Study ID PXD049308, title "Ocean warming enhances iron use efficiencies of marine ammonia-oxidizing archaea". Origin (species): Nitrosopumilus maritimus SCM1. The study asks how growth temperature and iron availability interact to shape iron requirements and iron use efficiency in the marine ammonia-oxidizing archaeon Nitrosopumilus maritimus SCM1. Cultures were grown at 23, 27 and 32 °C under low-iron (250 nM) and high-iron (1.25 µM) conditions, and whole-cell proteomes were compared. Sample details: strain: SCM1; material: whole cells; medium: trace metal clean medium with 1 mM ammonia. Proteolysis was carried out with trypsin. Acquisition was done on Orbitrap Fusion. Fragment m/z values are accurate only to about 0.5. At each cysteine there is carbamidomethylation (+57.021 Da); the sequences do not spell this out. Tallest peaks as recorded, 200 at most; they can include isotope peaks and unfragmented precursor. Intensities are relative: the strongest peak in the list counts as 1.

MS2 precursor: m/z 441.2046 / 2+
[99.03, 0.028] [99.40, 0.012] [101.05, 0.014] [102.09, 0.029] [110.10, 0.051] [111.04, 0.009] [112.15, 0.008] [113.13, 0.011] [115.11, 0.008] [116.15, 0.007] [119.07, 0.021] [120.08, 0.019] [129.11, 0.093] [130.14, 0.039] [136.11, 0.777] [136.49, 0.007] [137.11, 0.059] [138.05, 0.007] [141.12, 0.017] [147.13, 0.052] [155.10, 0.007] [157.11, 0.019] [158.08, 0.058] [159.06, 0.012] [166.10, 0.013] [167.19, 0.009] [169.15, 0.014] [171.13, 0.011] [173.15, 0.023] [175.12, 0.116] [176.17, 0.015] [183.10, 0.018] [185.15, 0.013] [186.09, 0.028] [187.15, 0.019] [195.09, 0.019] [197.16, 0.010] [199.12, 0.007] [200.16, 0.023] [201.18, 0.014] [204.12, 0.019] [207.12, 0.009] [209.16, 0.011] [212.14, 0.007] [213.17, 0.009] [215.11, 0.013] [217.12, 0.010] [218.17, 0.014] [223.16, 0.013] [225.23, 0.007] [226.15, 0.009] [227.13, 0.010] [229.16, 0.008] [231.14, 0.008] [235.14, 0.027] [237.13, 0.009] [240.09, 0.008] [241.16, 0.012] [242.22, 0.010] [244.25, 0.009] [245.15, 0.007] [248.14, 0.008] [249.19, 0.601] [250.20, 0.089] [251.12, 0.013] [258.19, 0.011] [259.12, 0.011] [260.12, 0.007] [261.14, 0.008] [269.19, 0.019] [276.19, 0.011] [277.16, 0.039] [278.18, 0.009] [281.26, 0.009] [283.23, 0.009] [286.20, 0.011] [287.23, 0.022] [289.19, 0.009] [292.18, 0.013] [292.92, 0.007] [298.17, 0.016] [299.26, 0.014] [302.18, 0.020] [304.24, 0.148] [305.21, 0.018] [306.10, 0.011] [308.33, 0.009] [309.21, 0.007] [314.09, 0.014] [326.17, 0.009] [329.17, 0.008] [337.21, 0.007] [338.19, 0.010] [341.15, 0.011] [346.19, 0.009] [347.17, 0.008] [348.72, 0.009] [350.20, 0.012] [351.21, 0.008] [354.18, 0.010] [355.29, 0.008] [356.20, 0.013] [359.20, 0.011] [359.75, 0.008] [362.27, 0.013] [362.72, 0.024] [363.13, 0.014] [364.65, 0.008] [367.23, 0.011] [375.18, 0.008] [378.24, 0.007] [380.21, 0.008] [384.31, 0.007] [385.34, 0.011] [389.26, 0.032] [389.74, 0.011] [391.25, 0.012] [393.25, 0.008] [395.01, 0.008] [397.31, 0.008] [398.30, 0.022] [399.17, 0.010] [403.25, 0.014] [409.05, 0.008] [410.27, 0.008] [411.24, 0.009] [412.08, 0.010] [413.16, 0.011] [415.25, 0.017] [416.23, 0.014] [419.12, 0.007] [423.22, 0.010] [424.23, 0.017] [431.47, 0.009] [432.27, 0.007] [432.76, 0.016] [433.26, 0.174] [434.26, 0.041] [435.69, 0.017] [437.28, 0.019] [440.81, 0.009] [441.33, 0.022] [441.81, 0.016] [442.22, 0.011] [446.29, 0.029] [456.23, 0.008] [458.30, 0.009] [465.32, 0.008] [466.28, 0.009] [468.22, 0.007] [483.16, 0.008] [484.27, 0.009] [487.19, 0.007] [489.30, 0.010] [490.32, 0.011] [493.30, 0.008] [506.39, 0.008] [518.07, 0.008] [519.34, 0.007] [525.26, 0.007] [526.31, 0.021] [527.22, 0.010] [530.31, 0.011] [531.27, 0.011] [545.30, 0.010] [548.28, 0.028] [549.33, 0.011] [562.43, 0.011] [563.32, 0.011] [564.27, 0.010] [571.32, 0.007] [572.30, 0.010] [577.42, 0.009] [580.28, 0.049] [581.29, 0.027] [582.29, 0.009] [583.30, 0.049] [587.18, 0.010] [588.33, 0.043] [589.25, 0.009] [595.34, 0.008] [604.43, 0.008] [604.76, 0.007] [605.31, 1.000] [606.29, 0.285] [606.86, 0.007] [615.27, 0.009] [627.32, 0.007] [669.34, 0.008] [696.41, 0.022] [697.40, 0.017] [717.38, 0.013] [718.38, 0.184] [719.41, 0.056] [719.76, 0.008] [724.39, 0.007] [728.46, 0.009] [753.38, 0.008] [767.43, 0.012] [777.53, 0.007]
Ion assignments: 175.12 = y1 +R, 304.24 = y2 +E, 433.26 = y3 +E, 548.28 = y4 +D, 605.31 = y5 +G, 718.38 = y6 +I, 277.16 = b2 +YI, 158.08 = y1-NH3, 287.23 = y2-NH3, 588.33 = y5-NH3, 249.19 = a2, 434.26 = y3 13C, 549.33 = y4 13C, 589.25 = y5-NH3 13C, 606.29 = y5 13C, 719.41 = y6 13C
Match: YIGDEER, high
Mods: none; Molecular formula: C37H56N10O15; Calculated mass: 880.3927 Da; Share of listed intensity explained: 46%; Bonds covered: 6 of 6; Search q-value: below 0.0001; Protein's organism: Nitrosopumilus maritimus; Measured neutral mass: 880.395 Da; Order not fixed by the main ion series: none